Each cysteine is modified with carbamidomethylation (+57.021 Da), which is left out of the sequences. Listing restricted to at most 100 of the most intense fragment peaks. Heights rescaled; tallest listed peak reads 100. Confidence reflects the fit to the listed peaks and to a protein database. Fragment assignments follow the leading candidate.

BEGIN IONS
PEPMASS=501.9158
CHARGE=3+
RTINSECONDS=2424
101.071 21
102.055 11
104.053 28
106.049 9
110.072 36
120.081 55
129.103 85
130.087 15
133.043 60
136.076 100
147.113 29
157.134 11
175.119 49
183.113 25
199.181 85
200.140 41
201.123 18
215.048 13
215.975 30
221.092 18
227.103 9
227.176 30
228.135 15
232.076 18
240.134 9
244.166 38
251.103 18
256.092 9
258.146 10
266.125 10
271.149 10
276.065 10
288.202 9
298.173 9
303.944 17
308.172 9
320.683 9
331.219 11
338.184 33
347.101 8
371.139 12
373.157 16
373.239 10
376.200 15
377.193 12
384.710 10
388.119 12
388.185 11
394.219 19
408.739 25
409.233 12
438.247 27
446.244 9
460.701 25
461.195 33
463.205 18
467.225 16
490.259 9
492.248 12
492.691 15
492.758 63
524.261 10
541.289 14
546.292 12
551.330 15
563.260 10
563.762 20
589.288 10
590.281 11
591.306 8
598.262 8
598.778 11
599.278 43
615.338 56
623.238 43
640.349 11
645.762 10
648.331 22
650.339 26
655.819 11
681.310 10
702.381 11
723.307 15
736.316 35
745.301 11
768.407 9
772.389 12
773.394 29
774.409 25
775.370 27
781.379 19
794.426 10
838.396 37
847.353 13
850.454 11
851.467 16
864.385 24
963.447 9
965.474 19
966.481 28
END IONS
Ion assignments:
133.043	imm C(cam)
120.081	imm F
175.119	y1
623.238	y4
110.072	imm H
736.316	y5
864.385	y6
101.071	imm Q
394.219	b4
463.205	y3
376.200	b7-NH3 2+
541.289	b5
847.353	y6-NH3
377.193	b4-NH3
640.349	b6
384.710	b7 2+
271.149	b5 2+
524.261	b5-NH3
320.683	b6 2+
963.447	y7
240.134	b3-NH3
768.407	b7
Sequence: KGAHFVQLCCQR, 99%
Modified residues: only the fixed ones
Molecular formula: C63H102N22O17S2
Matched intensity: 23%
Bonds covered: 7 of 11
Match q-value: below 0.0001
From protein: Methylcrotonoyl-CoA carboxylase beta chain, mitochondrial (Mccc2, Q3ULD5)
Protein positions: 383-394
Residues the ladder does not order: K1-H4, C10-Q11

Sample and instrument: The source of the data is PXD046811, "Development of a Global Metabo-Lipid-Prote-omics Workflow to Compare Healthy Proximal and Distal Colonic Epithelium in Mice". The biological source of the sample is Mus musculus. MTBE/MeOH/NH4Cl extraction; protein pellet lysed in urea, reduced, alkylated, trypsin digested, C18 desalted; nanoLC Q Exactive HF-X, DDA, positive mode. The digesting enzyme was trypsin. Acquisition: HCD on Q Exactive HF-X.